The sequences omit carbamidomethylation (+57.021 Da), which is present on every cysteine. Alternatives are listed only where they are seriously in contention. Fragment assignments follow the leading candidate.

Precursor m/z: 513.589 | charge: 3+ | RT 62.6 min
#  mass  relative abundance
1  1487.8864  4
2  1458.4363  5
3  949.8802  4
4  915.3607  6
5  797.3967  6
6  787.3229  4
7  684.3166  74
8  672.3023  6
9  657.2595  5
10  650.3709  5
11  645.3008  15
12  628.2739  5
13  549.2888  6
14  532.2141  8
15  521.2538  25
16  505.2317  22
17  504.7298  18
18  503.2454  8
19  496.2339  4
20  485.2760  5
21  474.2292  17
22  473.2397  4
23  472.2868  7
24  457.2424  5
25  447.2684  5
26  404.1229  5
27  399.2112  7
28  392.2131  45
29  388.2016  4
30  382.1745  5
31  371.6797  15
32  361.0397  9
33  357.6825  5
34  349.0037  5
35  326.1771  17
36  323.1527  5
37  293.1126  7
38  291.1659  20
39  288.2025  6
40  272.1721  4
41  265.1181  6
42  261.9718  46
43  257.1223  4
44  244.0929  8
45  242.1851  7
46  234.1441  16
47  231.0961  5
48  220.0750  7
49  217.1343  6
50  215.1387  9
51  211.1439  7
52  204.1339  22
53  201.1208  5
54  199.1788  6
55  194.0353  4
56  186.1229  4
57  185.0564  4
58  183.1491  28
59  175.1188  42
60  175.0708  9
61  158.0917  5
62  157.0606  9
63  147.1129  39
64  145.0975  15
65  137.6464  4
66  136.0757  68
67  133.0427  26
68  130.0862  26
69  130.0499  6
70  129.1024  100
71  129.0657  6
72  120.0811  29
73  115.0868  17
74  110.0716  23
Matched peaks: 147.1129 = y1 | 204.1339 = y2 | 291.1659 = y3 | 392.2131 = y4 | 521.2538 = y5 | 684.3166 = y6 | 797.3967 = y7 | 399.2112 = y7^2+ | 242.1851 = b2 | 485.2760 = b4 | 645.3008 = b5 | 323.1527 = b5^2+ | 371.6797 = b6^2+ | 129.1024 = y1-18 | 130.0862 = y1-17 | 186.1229 = y2-18 | 503.2454 = y5-18 | 628.2739 = b5-17 | 404.1229 = internal QDC | 532.2141 = internal KQDC | 133.0427 = imm(C(cam)) | 136.0757 = imm(Y)
Sequence: IKQDCPLYETSGK
Certainty: 0.99
PTMs: only the fixed ones; Formula: C66H107N17O23S; Backbone bonds with an ion: 10 of 12; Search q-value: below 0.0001; Protein: Lysine-specific histone demethylase (TRIADDRAFT_34137, B3SDR4); Observed mass: 1537.745 Da; Order taken from the database: I1-K2, Q3-D4

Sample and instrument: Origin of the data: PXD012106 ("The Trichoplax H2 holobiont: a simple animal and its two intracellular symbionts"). Sample organism: Trichoplax sp. H2. The digesting enzyme was trypsin. Acquisition details: instrument Q Exactive, fragmentation HCD.